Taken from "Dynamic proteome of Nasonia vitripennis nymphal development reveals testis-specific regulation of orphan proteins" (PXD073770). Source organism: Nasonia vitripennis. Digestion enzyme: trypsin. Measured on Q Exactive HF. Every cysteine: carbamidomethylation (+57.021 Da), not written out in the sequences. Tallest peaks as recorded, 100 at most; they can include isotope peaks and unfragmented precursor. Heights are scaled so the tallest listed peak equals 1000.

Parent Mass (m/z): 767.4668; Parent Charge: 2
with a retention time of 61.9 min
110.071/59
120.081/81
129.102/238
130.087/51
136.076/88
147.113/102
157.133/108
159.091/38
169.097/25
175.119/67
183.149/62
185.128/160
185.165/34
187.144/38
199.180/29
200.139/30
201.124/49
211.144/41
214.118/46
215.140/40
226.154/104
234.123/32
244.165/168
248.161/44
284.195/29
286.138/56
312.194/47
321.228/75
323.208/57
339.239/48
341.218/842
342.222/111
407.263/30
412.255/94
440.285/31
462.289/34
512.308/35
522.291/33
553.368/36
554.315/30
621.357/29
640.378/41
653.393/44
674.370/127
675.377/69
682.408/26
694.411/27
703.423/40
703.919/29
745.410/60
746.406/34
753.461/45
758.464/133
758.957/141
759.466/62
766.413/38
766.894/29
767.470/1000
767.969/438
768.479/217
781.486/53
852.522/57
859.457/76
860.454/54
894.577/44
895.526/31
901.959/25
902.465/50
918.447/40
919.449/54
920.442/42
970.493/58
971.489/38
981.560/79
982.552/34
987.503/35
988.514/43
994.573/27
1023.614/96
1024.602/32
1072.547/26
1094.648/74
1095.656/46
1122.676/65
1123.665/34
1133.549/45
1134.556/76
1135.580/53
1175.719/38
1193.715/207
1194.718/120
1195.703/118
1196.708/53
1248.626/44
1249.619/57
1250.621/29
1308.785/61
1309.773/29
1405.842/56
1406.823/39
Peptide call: KPLTLEVIEVAPPK (very strong, 99%)
PTMs: none
Theoretical neutral mass: 1532.9178 Da
Bond coverage: 13 of 13
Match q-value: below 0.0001
Measured neutral mass: 1532.919 Da
Peak labels: [(129.10, "y1-H2O"), (130.09, "y1-NH3"), (147.11, "y1"), (169.10, "internal AP"), (183.15, "internal PL-CO"), (187.14, "internal LT-CO"), (211.14, "internal PL"), (215.14, "internal LT"), (226.15, "b2"), (244.17, "y2"), (312.19, "internal PLT"), (321.23, "b3-H2O"), (323.21, "y3-H2O"), (339.24, "b3"), (341.22, "y3"), (342.22, "y3 13C"), (412.26, "y4"), (440.29, "b4"), (512.31, "b9^2"), (553.37, "b5"), (554.32, "internal PLTLE"), (640.38, "y6"), (682.41, "b6"), (694.41, "b13^2"), (703.42, "y13^2"), (703.92, "y13^2 13C"), (753.46, "y7"), (758.46, "parent-H2O^2"), (758.96, "parent-NH3^2"), (759.47, "parent-NH3^2 13C"), (767.47, "parent^2"), (767.97, "parent^2 13C"), (781.49, "b7"), (852.52, "y8"), (894.58, "b8"), (981.56, "y9"), (1023.61, "b9"), (1094.65, "y10"), (1095.66, "y10 13C"), (1122.68, "b10"), (1175.72, "b11-H2O"), (1193.72, "b11"), (1194.72, "b11 13C"), (1195.70, "y11"), (1196.71, "y11 13C"), (1308.79, "y12"), (1405.84, "y13")]
Probably co-isolated: ALVNFQNAPDTLTK (2+, m/z 766.41): b2 185.13, y2 248.16, b3 284.20, y4 462.29, y6 674.37, y7 745.41, y8 859.46, y11 1248.63